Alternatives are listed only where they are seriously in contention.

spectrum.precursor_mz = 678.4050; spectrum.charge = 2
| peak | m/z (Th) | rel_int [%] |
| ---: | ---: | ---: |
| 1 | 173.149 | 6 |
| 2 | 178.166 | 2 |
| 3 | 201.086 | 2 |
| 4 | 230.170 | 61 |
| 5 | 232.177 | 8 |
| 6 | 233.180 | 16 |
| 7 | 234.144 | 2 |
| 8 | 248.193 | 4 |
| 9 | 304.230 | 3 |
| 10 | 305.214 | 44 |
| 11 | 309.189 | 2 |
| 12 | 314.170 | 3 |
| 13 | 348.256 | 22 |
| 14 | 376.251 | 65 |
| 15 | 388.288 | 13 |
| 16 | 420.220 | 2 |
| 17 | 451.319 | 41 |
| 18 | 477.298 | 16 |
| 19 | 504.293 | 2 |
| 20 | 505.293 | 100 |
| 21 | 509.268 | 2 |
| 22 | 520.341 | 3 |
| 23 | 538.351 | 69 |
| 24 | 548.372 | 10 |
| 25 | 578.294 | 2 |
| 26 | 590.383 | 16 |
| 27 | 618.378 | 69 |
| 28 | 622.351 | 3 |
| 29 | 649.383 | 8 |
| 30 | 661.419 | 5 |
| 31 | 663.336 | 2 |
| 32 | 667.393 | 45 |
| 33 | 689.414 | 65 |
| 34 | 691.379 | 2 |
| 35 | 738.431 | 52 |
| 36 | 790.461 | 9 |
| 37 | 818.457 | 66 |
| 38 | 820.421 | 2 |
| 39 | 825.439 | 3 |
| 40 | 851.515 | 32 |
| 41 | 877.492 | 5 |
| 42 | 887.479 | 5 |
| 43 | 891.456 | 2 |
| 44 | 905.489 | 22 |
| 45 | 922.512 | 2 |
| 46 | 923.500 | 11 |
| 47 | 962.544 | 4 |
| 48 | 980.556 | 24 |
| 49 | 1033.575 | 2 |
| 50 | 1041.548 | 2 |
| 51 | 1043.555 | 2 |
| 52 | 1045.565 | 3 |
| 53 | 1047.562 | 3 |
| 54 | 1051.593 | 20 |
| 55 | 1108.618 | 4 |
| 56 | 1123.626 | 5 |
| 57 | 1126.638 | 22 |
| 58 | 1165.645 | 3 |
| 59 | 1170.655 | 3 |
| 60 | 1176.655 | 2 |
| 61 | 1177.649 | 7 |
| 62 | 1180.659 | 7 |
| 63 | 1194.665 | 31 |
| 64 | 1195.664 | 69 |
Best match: (+304.21)-AELAESK(+304.21) (0.80); alternatively (+304.21)-AEIAESK(+304.21) (0.20)
These differ only by I and L, which have the same mass.
Observed mass: 1354.795 Da
Marked peaks for the first candidate:
  451.319 y1
  538.351 y2
  667.393 y3
  738.431 y4
  851.515 y5
  980.556 y6
  376.251 b1
  505.293 b2
  618.378 b3
  689.414 b4
  818.457 b5
  905.489 b6
  520.341 y2-H2O
  649.383 y3-H2O
  962.544 y6-H2O
  887.479 b6-H2O
  348.256 a1
  477.298 a2
  590.383 a3
  661.419 a4
  790.461 a5
  877.492 a6
  201.086 int(AE)
  314.170 int(ELA)
  305.214 tag ion

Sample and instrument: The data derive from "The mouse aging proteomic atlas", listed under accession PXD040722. Sampled organism(s): Mus musculus. Recorded for this sample: strain: C57BL/6J; genotype: wild type; mixed in run: ages 6, 15, 24 and 30 months. Digestion protease: trypsin. Instrument | Orbitrap Fusion Lumos.